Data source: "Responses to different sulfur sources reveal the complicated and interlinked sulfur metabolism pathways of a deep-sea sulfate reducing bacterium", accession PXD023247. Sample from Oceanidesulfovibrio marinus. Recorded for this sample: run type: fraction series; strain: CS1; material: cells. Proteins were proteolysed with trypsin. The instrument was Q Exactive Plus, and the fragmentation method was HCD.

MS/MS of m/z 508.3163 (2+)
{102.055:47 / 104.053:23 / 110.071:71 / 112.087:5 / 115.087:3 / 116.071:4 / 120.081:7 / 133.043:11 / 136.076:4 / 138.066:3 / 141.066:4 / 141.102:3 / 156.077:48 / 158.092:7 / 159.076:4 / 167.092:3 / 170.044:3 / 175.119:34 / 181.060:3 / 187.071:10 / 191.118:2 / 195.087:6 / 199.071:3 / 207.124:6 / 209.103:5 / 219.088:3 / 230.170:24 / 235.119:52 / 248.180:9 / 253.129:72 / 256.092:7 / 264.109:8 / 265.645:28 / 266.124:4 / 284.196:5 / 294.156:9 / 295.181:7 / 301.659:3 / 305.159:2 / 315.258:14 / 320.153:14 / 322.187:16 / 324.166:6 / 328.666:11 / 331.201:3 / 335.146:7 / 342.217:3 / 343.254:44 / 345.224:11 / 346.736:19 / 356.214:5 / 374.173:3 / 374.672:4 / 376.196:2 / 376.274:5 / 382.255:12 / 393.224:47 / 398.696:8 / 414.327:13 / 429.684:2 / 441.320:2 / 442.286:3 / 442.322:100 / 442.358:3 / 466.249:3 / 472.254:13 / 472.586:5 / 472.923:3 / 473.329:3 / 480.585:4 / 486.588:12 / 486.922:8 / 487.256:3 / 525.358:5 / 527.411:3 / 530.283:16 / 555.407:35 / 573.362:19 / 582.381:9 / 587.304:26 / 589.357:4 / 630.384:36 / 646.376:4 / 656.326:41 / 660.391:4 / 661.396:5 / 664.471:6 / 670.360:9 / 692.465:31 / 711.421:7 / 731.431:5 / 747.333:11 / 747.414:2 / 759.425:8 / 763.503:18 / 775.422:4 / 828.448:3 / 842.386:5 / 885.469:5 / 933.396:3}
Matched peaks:
ion	m/z
imm(H)	110.071
y1-H2O	138.066
y1	156.077
intact tag	230.170
y2-H2O	235.119
y2	253.129
a1	315.258
int(IHA)	322.187
y3	324.166
b1	343.254
b4²⁺	346.736
b5²⁺	382.255
a2	414.327
b2	442.322
a3	527.411
b3	555.407
a4	664.471
b4	692.465
b5	763.503
Potential peptides:
#1 [TMT6plex]-LVIHAPH (high, 98%)
Chemical formula: C45[13C]4H79N12[15N]O10; Theoretical neutral mass: 1014.6177 Da; Mass error: +0.3 ppm; Bond coverage: 6 of 6; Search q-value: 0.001; Protein: Sulfide/dihydroorotate dehydrogenase-like FAD/NAD-binding protein (DQK91_19930, A0A6P1ZEJ7); Protein's organism: Oceanidesulfovibrio marinus; Specificity: one end was not made by the enzyme; Stretches of unproven order: none